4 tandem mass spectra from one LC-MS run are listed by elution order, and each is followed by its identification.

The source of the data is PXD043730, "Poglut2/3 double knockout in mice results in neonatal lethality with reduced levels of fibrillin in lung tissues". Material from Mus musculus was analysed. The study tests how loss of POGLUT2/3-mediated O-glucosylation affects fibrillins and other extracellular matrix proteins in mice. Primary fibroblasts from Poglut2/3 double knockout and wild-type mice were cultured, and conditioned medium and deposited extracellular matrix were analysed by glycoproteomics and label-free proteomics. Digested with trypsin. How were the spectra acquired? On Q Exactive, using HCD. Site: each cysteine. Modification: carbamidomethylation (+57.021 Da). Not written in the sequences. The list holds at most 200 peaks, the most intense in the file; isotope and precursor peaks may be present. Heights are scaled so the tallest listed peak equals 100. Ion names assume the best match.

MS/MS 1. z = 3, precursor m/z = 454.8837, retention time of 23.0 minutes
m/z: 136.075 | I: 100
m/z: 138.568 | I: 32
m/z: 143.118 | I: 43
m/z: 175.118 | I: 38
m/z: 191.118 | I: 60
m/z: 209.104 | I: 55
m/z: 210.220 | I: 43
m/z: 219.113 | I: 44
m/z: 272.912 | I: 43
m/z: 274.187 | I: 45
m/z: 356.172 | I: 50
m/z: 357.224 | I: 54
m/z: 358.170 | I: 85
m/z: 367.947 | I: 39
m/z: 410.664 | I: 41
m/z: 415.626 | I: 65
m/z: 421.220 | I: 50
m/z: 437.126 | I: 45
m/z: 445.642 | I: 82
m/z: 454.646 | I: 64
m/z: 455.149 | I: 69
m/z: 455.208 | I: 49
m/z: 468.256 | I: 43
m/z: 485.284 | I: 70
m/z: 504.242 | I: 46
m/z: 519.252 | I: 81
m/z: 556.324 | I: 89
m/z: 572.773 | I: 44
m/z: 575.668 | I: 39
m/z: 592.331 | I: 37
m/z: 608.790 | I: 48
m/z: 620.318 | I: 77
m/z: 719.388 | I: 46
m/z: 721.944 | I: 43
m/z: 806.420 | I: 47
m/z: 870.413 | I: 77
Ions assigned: 175.12 y1 +R, 274.19 y2 +V, 421.22 y3 +M(+15.99), 620.32 y5 +AQ, 870.41 y7 +SY, 504.24 y8++ +H, 572.77 y9++ +H, 219.11 b2 +FA, 356.17 b3 +H, 357.22 y3-CH4SO, 485.28 y4-CH4SO, 719.39 y6-CH4SO, 806.42 y7-CH4SO, 191.12 a2, 136.08 imm. Y
Top hit: FAHHSYAQM(+15.99)VR
Reliability: 0.99
Cleavages seen: 7 of 10
From protein: Carboxypeptidase Z (Cpz, Q8R4V4)
Position in protein: 190-200

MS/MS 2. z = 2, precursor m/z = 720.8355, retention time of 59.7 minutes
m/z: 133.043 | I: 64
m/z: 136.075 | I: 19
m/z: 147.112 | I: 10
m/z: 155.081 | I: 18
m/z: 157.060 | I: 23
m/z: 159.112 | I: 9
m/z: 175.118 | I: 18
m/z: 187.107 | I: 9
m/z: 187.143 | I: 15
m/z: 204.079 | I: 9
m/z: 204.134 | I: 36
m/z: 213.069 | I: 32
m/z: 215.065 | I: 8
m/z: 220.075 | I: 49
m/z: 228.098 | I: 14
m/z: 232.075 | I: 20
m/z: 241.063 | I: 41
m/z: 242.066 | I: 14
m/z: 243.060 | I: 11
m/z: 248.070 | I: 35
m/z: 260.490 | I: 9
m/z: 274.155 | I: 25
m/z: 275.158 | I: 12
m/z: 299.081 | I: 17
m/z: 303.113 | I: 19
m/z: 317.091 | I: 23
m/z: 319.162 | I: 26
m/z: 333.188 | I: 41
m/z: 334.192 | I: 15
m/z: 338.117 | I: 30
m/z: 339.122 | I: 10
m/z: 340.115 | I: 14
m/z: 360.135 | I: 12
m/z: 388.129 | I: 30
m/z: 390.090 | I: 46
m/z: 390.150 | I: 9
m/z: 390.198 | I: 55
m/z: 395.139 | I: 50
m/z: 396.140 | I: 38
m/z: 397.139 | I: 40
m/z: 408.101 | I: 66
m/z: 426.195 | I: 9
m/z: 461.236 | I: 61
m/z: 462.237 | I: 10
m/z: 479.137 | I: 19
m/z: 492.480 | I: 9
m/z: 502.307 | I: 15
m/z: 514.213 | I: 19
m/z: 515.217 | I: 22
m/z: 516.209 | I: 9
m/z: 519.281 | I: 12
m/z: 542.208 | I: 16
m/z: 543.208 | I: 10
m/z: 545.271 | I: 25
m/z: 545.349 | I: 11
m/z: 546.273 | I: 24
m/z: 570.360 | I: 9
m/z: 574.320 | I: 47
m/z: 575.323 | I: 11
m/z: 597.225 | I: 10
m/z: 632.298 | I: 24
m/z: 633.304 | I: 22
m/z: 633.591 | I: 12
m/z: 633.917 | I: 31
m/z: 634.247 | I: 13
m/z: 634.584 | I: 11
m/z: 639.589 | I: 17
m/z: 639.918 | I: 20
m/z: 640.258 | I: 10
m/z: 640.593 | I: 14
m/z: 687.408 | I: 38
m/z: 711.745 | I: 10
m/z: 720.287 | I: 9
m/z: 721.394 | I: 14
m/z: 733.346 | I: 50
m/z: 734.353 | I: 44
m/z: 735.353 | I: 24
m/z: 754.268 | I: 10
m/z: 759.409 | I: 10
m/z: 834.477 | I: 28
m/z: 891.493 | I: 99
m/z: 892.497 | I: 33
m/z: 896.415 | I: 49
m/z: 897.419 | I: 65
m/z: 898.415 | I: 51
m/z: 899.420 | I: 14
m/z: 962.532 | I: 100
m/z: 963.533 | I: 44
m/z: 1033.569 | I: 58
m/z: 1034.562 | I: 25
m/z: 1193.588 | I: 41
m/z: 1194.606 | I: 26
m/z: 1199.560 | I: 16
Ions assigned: 147.11 y1 +K, 204.13 y2 +G, 319.16 y3 +D, 390.20 y4 +A, 461.24 y5 +A, 574.32 y6 +L, 687.41 y7 +L, 834.48 y8 +F, 891.49 y9 +G, 962.53 y10 +A, 1033.57 y11 +A, 1193.59 y12 +C, 248.07 b2 +CS, 408.10 b3 +C, 479.14 b4 +A, 754.27 b7 +AGF, 187.11 y2-NH3, 390.09 b3-H2O, 133.04 a1, 220.08 a2, 204.08 int. CA-CO, 232.08 int. CA, 303.11 int. CAA, 360.14 int. CAAG, 462.24 y5 iso1, 575.32 y6 iso1, 892.50 y9 iso1, 963.53 y10 iso1
Top hit: CSCAAGFLLAADGK
Reliability: 0.99
Cleavages seen: 12 of 13
From protein: Fibulin-2 (Fbln2, P37889)
Position in protein: 963-976

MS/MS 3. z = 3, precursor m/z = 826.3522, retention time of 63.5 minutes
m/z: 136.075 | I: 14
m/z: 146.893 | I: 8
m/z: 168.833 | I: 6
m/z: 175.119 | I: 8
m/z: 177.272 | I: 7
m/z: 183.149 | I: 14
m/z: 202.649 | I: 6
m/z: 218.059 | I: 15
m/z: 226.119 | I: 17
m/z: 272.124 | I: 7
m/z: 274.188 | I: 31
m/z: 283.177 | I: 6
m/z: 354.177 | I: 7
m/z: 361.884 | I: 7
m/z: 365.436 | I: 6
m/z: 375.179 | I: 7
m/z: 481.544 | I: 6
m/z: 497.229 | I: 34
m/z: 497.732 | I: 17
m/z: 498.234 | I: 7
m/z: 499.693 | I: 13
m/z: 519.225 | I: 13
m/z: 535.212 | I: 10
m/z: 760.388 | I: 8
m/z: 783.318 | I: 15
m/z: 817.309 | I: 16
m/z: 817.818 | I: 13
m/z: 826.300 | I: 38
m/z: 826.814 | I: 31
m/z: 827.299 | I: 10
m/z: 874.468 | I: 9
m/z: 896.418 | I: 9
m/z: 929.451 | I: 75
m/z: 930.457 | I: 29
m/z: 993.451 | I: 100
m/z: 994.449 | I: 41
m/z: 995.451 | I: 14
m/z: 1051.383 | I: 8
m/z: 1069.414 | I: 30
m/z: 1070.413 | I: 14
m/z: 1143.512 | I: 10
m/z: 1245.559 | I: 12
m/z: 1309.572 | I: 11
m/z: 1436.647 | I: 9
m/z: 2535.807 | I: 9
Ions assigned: 175.12 y1 +R, 274.19 y2 +V, 783.32 y6, 993.45 y8 +PL, 497.23 y8++, 1309.57 y11 +GCV, 1069.41 b9, 519.23 y4-NH3, 929.45 y8-CH4SO, 218.06 int. GC, 136.08 imm. Y, 497.73 y8++ iso1, 498.23 y8++ iso2, 930.46 y8-CH4SO iso1, 994.45 y8 iso1, 995.45 y8 iso2, 1070.41 b9 iso1
Top hit: YQCTCLDGAVGCVPLCSM(+15.99)DVR
Reliability: 0.90
Cleavages seen: 6 of 20
From protein: CCN family member 2 (Ccn2, P29268)
Position in protein: 121-141

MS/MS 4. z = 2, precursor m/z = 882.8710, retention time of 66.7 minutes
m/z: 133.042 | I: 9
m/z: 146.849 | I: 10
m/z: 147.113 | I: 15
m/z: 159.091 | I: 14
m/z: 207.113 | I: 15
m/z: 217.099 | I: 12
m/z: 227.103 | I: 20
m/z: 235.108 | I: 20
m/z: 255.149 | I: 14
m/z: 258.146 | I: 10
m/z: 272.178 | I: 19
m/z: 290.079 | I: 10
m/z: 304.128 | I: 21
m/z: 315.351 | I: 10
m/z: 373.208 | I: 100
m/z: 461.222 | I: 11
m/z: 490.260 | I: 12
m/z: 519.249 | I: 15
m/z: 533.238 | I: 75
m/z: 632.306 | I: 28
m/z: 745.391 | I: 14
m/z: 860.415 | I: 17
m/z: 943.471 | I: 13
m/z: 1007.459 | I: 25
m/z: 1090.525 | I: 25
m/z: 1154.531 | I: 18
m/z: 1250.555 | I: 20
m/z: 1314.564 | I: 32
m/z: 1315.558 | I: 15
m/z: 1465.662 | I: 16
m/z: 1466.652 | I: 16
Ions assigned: 147.11 y1 +K, 373.21 y3 +PE, 533.24 y4 +C, 632.31 y5 +V, 745.39 y6 +L, 860.42 y7 +D, 1007.46 y8 +M(+15.99), 1154.53 y9 +F, 1314.56 y10 +C, 235.11 b2 +FS, 258.15 y2-H2O, 1090.53 y9-CH4SO, 1250.56 y10-CH4SO, 217.10 b2-H2O, 304.13 b3-H2O, 207.11 a2, 227.10 int. PE, 290.08 int. EC, 133.04 imm. C(cam), 1315.56 y10 iso1
Top hit: FSSECFM(+15.99)DLVCPEK
Reliability: 0.99
Cleavages seen: 10 of 13
From protein: Slit homolog 3 protein (Slit3, Q9WVB4)
Position in protein: 495-508